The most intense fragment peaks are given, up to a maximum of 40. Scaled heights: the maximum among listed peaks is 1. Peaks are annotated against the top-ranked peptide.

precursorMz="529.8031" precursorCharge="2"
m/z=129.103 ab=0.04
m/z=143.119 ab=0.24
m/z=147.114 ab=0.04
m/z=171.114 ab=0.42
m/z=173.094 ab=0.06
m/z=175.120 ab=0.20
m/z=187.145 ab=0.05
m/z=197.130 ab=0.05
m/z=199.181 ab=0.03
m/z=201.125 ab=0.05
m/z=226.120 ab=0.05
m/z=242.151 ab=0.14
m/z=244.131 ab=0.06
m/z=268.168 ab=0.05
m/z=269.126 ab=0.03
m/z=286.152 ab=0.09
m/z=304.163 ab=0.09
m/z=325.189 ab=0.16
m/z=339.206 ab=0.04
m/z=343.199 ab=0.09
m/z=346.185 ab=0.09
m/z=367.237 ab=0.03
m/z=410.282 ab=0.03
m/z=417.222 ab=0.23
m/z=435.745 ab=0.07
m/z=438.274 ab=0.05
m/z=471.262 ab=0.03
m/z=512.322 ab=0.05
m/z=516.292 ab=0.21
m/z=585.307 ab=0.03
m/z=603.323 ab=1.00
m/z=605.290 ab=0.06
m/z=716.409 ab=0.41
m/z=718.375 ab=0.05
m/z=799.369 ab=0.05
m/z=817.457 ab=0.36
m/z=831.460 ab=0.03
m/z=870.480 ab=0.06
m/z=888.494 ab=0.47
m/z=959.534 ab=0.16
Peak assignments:
175.120 y1
346.185 y3
417.222 y4
516.292 y5
603.323 y6
716.409 y7
817.457 y8
888.494 y9
959.534 y10
171.114 b2
242.151 b3
343.199 b4
870.480 y9-18
435.745 y9-18^2
471.262 y10-18^2
325.189 b4-18
438.274 b5-18
143.119 a2
173.094 int(AT)
201.125 int(IS)
226.120 int(AAT-18)
244.131 int(AAT)
Peptide candidates:
#1 VAATISVAGNR (confidence 99%)
Formula: C44H79N15O15; Bond coverage: 9 of 10; Measured neutral mass: 1057.592 Da

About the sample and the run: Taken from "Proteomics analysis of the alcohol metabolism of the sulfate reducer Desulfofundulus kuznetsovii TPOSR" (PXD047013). Sample species: Desulfofundulus sp. TPOSR. Conditions of this sample: strain: TPOSR (DSM 110707); genome: GCF_011393055.1; material: cells; treatment: lactate (20 mM) as electron donor; time: mid-exponential phase. Proteolysis: trypsin. Fragmentation was carried out by HCD, with Orbitrap Exploris 480 as the instrument.